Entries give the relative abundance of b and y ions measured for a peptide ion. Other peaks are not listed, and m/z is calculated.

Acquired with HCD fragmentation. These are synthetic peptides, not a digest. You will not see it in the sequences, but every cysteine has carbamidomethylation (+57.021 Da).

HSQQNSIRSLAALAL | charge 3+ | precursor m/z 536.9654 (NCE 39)
{132.10, 90%} [y_1+]
{203.14, 43%} [y_2+]
{225.10, 43%} [b_2+]
{353.16, 4%} [b_3+]
{476.24, 9%} [b_8++]
{481.22, 3%} [b_4+]
{519.76, 25%} [b_9++]
{576.30, 39%} [b_10++]
{611.82, 100%} [b_11++]
{647.34, 74%} [b_12++]
{703.88, 5%} [b_13++]
{1293.67, 7%} [b_12+]

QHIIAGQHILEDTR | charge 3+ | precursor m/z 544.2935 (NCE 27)
{175.12, 2%} [y_1+]
{266.12, 10%} [b_2+]
{276.17, 100%} [y_2+]
{379.21, 8%} [b_3+]
{391.19, 3%} [y_3+]
{442.24, 13%} [y_7++]
{443.24, 9%} [b_8++]
{492.29, 1%} [b_4+]
{499.78, 3%} [b_9++]
{506.26, 1%} [y_8++]
{520.24, 10%} [y_4+]
{534.78, 15%} [y_9++]
{563.33, 1%} [b_5+]
{570.29, 35%} [y_10++]
{620.35, 8%} [b_6+]
{626.84, 43%} [y_11++]
{633.32, 46%} [y_5+]
{678.36, 5%} [b_12++]
{683.38, 43%} [y_12++]
{746.40, 19%} [y_6+]
{748.41, 4%} [b_7+]
{883.46, 5%} [y_7+]
{885.47, 1%} [b_8+]
{1068.54, 1%} [y_9+]
{1139.58, 2%} [y_10+]

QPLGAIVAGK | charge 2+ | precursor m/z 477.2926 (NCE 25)
{147.11, 8%} [y_1+]
{204.13, 26%} [y_2+]
{275.17, 44%} [y_3+]
{339.20, 3%} [b_3+]
{364.74, 43%} [y_8++]
{374.24, 47%} [y_4+]
{413.26, 11%} [y_9++]
{487.32, 67%} [y_5+]
{558.36, 28%} [y_6+]
{615.38, 100%} [y_7+]
{728.47, 57%} [y_8+]
{807.47, 3%} [b_9+]
{825.52, 2%} [y_9+]

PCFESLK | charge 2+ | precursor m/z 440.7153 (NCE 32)
{147.11, 46%} [y_1+]
{258.09, 45%} [b_2+]
{260.20, 14%} [y_2+]
{347.23, 30%} [y_3+]
{392.19, 2%} [y_6++]
{405.16, 16%} [b_3+]
{476.27, 12%} [y_4+]
{534.20, 14%} [b_4+]
{621.23, 16%} [b_5+]
{623.34, 54%} [y_5+]
{783.37, 100%} [y_6+]

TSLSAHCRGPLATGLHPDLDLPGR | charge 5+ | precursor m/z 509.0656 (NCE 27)
{165.10, 31%} [y_3++]
{175.12, 11%} [y_1+]
{189.09, 20%} [b_2+]
{221.64, 1%} [y_4++]
{232.14, 14%} [y_2+]
{329.19, 100%} [y_3+]
{394.20, 3%} [b_11+++]
{417.88, 3%} [b_12+++]
{441.74, 56%} [y_8++]
{442.28, 20%} [y_4+]
{460.24, 3%} [b_5+]
{485.73, 1%} [b_9++]
{510.27, 18%} [y_9++]
{553.95, 6%} [b_16+++]
{557.30, 10%} [y_5+]
{590.80, 7%} [b_11++]
{595.32, 8%} [y_11++]
{597.30, 4%} [b_6+]
{624.64, 7%} [b_18+++]
{626.32, 10%} [b_12++]
{645.84, 21%} [y_12++]
{649.01, 18%} [y_18+++]
{662.34, 7%} [b_19+++]
{670.39, 11%} [y_6+]
{676.84, 1%} [b_13++]
{681.36, 10%} [y_13++]
{694.69, 28%} [y_19+++]
{700.68, 92%} [b_20+++]
{705.35, 11%} [b_14++]
{718.37, 11%} [y_20+++]
{737.90, 3%} [y_14++]
{738.38, 3%} [b_21+++]
{747.38, 35%} [y_21+++]
{761.89, 8%} [b_15++]
{785.42, 8%} [y_7+]
{814.94, 1%} [y_16++]
{830.42, 7%} [b_16++]
{882.47, 15%} [y_8+]

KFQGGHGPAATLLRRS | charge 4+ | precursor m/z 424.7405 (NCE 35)
{106.05, 3%} [y_1+]
{231.13, 1%} [b_4++]
{262.15, 3%} [y_2+]
{276.17, 2%} [b_2+]
{328.17, 13%} [b_6++]
{328.87, 13%} [y_9+++]
{347.88, 1%} [y_10+++]
{356.68, 4%} [b_7++]
{373.24, 1%} [y_6++]
{393.56, 16%} [y_11+++]
{404.23, 1%} [b_3+]
{408.76, 10%} [y_7++]
{412.57, 3%} [y_12+++]
{431.58, 12%} [y_13+++]
{440.72, 1%} [b_9++]
{444.27, 29%} [y_8++]
{474.26, 5%} [y_14+++]
{476.24, 1%} [b_10++]
{492.80, 57%} [y_9++]
{518.27, 10%} [b_5+]
{521.31, 100%} [y_10++]
{523.29, 15%} [y_15+++]
{589.84, 9%} [y_11++]
{618.35, 9%} [y_12++]
{646.86, 53%} [y_13++]
{655.33, 2%} [b_6+]
{710.89, 5%} [y_14++]
{712.35, 1%} [b_7+]

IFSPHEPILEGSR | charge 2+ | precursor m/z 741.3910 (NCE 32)
{175.12, 4%} [y_1+]
{261.16, 15%} [b_2+]
{319.17, 11%} [y_3+]
{348.19, 5%} [b_3+]
{448.22, 4%} [y_4+]
{519.27, 38%} [y_9++]
{561.30, 4%} [y_5+]
{567.80, 47%} [y_10++]
{582.30, 5%} [b_5+]
{611.31, 13%} [y_11++]
{674.38, 2%} [y_6+]
{684.85, 6%} [y_12++]
{711.35, 7%} [b_6+]
{771.44, 100%} [y_7+]
{900.48, 35%} [y_8+]
{1037.54, 13%} [y_9+]
{1134.59, 17%} [y_10+]
{1221.62, 10%} [y_11+]

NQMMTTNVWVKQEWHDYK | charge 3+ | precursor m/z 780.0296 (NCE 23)
{243.11, 50%} [b_2+]
{310.18, 8%} [y_2+]
{374.15, 15%} [b_3+]
{866.93, 8%} [y_13++]
{917.45, 31%} [y_14++]
{982.97, 54%} [y_15++]
{1014.96, 8%} [b_16++]
{1048.49, 100%} [y_16++]

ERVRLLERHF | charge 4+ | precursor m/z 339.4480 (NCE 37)
{166.09, 100%} [y_1+]
{181.11, 9%} [b_4+++]
{271.16, 73%} [b_4++]
{286.15, 38%} [b_2+]
{303.15, 42%} [y_2+]
{327.71, 7%} [b_5++]
{351.55, 29%} [b_8+++]
{384.25, 30%} [b_6++]
{397.24, 9%} [b_9+++]
{448.77, 25%} [b_7++]
{459.25, 8%} [y_3+]
{526.82, 16%} [b_8++]
{588.29, 11%} [y_4+]
{701.37, 9%} [y_5+]
{767.49, 8%} [b_6+]
{896.53, 15%} [b_7+]

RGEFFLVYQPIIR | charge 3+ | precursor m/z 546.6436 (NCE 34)
{175.12, 1%} [y_1+]
{249.67, 6%} [y_4++]
{288.20, 7%} [y_2+]
{319.16, 1%} [b_5++]
{343.17, 4%} [b_3+]
{375.70, 2%} [b_6++]
{401.29, 4%} [y_3+]
{490.24, 17%} [b_4+]
{498.34, 100%} [y_4+]
{626.40, 28%} [y_5+]
{637.31, 52%} [b_5+]
{750.39, 64%} [b_6+]
{789.46, 55%} [y_6+]
{849.46, 42%} [b_7+]
{888.53, 13%} [y_7+]
{1001.61, 2%} [y_8+]
{1012.53, 6%} [b_8+]
{1140.58, 2%} [b_9+]

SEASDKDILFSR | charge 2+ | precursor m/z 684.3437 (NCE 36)
{175.12, 17%} [y_1+]
{217.08, 100%} [b_2+]
{262.15, 16%} [y_2+]
{288.12, 24%} [b_3+]
{375.15, 3%} [b_4+]
{409.22, 28%} [y_3+]
{439.76, 12%} [y_7++]
{490.18, 4%} [b_5+]
{497.27, 8%} [y_8++]
{522.30, 44%} [y_4+]
{540.79, 17%} [y_9++]
{576.31, 30%} [y_10++]
{635.39, 74%} [y_5+]
{640.83, 6%} [y_11++]
{750.41, 82%} [y_6+]
{846.38, 4%} [b_8+]
{878.51, 51%} [y_7+]
{959.47, 4%} [b_9+]
{993.54, 33%} [y_8+]
{1080.57, 47%} [y_9+]
{1151.61, 39%} [y_10+]

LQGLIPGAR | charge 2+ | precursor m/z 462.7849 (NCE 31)
{175.12, 5%} [y_1+]
{200.62, 3%} [y_4++]
{242.15, 16%} [b_2+]
{299.17, 15%} [b_3+]
{400.23, 51%} [y_4+]
{412.26, 4%} [b_4+]
{513.31, 17%} [y_5+]
{626.40, 7%} [y_6+]
{683.42, 100%} [y_7+]
{811.48, 4%} [y_8+]

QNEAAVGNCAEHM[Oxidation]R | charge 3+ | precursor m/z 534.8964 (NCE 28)
{175.12, 9%} [y_1+]
{243.11, 5%} [b_2+]
{322.15, 7%} [y_2+]
{372.15, 5%} [b_3+]
{410.17, 10%} [y_6++]
{459.21, 13%} [y_3+]
{467.19, 11%} [y_7++]
{495.70, 100%} [y_8++]
{545.23, 77%} [y_9++]
{580.75, 77%} [y_10++]
{613.29, 2%} [b_6+]
{616.27, 45%} [y_11++]
{659.29, 13%} [y_5+]
{680.79, 26%} [y_12++]
{737.81, 6%} [y_13++]
{819.32, 8%} [y_6+]
{933.37, 2%} [y_7+]
{990.39, 16%} [y_8+]